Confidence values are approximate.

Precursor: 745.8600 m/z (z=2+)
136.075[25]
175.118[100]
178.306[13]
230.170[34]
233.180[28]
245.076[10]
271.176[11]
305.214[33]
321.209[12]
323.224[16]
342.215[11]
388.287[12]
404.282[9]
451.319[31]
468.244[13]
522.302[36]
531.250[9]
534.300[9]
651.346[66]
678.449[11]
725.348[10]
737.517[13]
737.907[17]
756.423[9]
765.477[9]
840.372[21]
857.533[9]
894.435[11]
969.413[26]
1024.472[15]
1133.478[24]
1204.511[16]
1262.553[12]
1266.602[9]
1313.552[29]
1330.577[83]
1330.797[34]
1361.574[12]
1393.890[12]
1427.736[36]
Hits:
- [TMTpro]-M[Dioxidation]EQDEYALR, very likely, 90%
Mods: a TMTpro tag on the N-terminus and dioxidation on M1
Monoisotopic mass: 1489.7043 Da
Matched intensity: 40%
Bond coverage: 6 of 8
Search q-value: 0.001
Protein match: Trifunctional enzyme subunit beta, mitochondrial (Hadhb, Q99JY0)
Protein positions: 240-248
Taxon: Mus musculus
Order not fixed by the main ion series: Y6-L8
Peak labels: 175.118 -> y1 +R; 522.302 -> y4 +YAL; 651.346 -> y5 +E; 894.435 -> y7 +QD; 468.244 -> b1 +[TMTpro]-M[Dioxidation]; 725.348 -> b3 +EQ; 840.372 -> b4 +D; 969.413 -> b5 +E; 271.176 -> y2-NH3; 342.215 -> y3-NH3; 136.075 -> immonium Y; 305.214 -> cleaved tag

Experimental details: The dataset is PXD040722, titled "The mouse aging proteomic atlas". Origin (species): Mus musculus. Recorded for this sample: strain: C57BL/6J; genotype: wild type; mixed in run: ages 6, 15, 24 and 30 months. Cleavage enzyme: trypsin. The spectra were recorded on Orbitrap Fusion Lumos.